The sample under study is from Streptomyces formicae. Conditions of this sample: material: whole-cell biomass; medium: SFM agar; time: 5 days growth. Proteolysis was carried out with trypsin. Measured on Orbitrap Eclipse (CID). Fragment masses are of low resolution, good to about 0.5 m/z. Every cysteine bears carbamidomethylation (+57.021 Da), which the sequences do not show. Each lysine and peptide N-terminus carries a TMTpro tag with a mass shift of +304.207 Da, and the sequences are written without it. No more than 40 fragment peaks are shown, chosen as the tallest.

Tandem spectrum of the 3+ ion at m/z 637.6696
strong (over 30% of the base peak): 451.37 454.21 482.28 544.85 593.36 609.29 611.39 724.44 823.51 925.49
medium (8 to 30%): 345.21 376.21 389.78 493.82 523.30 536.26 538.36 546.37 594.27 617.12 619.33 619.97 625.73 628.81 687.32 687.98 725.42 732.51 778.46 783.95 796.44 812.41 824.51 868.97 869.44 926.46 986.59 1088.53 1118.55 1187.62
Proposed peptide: AFDGTEYVLEHGIR, very strong, 99%
PTMs: only the fixed ones
Formula: C80[13C]7H132N20[15N]2O26
Theoretical neutral mass: 1909.9859 Da
Mass error: +0.6 ppm
From protein: Succinyl-CoA:3-ketoacid-coenzyme A transferase subunit A (KY5_7044c, A0A291QKG5)
Location: 153-166
Protein's organism: Streptomyces formicae
Measured neutral mass: 1909.987 Da
Order not shown by the fragments: D3-G4
Identified fragments: y5 at 611.39, b6 at 925.49, y6 at 724.44, y7 at 823.51, y4 at 482.28, y10 2+ at 609.29, y5-H2O at 593.36, b7 2+ at 544.85, b7 at 1088.53, y8 at 986.59, y3 at 345.21, b6 iso1 at 926.46, y8 2+ at 493.82, y6 iso1 at 725.42, b13 2+ at 868.97, b11 2+ at 783.95, b1 at 376.21, y7 iso1 at 824.51, b5-H2O at 778.46, b5 at 796.44, b2 at 523.30, b12 2+ at 812.41, b8 at 1187.62